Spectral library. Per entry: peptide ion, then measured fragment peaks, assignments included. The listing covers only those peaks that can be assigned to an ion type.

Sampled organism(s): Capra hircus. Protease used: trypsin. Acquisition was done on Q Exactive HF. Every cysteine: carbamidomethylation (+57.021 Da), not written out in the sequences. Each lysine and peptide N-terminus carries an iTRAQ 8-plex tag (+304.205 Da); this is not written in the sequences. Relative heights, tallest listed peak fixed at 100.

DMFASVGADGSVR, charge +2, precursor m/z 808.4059
104.053 5 Imm-M
112.087 5 Imm-R-NH3
158.093 9 y1-NH3
175.119 60 y1
257.162 11 y2-NH3
401.220 6 y4-NH3
418.241 99 y4
420.236 100 b1
516.236 6 y5-NH3
523.280 8 a2
551.279 27 b2
661.332 12 y7
670.341 7 a3
698.346 13 b3
769.378 11 b4
847.415 12 y9
856.415 8 b5
918.450 9 y10
1065.519 10 y11
1066.532 11 y11 13C
1179.536 5 y12-NH3
1196.583 12 y12
Posterior probability: 0.99

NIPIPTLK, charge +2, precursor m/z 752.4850
181.097 4 internal PT-H2O
183.149 7 internal IP-CO
199.108 4 internal PT
211.145 6 internal IP
305.209 9 tag ion
381.753 2 y4^2
391.259 8 a1
419.252 100 b1
451.314 22 y1
504.341 23 a2
532.336 35 b2
564.399 7 y2
629.388 10 b3
665.449 3 y3
714.477 5 a4
742.472 11 b4
744.488 3 y4-H2O
762.500 38 y4
875.579 2 y5
972.637 14 y6
1085.719 2 y7
Posterior probability: 0.99

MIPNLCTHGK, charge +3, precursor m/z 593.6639
104.053 4 Imm-M
110.071 78 Imm-H
133.043 14 Imm-C(cam)
184.109 4 internal PN-CO
211.119 3 internal TH-CO
212.103 39 internal PN
239.113 5 internal TH
305.208 18 tag ion
323.200 20 y3^2
325.188 16 internal IPN
373.725 4 y4^2
408.253 13 a1
436.249 100 b1
451.313 16 y1
453.740 3 y5^2
508.335 50 y2
510.278 3 y6^2
521.338 15 a2
549.333 87 b2
615.834 9 y8^2
645.396 21 y3
646.388 3 b3
732.435 4 a4
746.443 10 y4
760.429 33 b4
845.518 3 a5
873.508 7 b5
906.478 7 y5
1033.541 3 b6
1230.652 4 y8
Posterior probability: 0.99

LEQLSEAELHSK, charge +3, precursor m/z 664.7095
101.071 10 Imm-Q
102.055 21 Imm-E
110.071 100 Imm-H
305.208 25 tag ion
329.200 7 y3-H2O^2
338.206 15 y3^2
418.294 23 b1
451.314 65 y1
538.347 37 y2
547.338 23 b2
675.400 41 b3
788.482 17 b4
875.509 8 b5
1004.550 9 b6
1075.585 11 b7
1204.627 12 b8
Posterior probability: 0.99

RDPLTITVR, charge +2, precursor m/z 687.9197
112.087 7 Imm-R-NH3
158.092 8 y1-NH3
173.129 9 internal TV-CO
175.119 60 y1
201.124 4 internal TV
211.144 4 internal PL
257.162 5 y2-NH3
274.187 5 y2
312.193 10 internal PLT
358.209 5 y3-NH3
375.235 5 y3
393.742 9 b4^2
435.260 15 b5-H2O^2
444.271 22 b5^2
461.313 12 b1
488.314 4 y4
491.802 4 b6-H2O^2
500.811 11 b6^2
542.325 20 b7-H2O^2
551.331 8 b7^2
559.312 33 b2-NH3
576.338 42 b2
589.369 5 y5
678.916 7 precursor-H2O^2
679.408 45 precursor-NH3^2
769.450 5 b4-NH3
781.481 5 y7-H2O
782.475 4 y7-NH3
786.472 5 b4
799.504 100 y7
869.517 14 b5-H2O
870.499 5 b5-NH3
887.520 12 b5
914.537 11 y8
1000.608 6 b6
1083.642 9 b7-H2O
1101.652 6 b7
Posterior probability: 0.99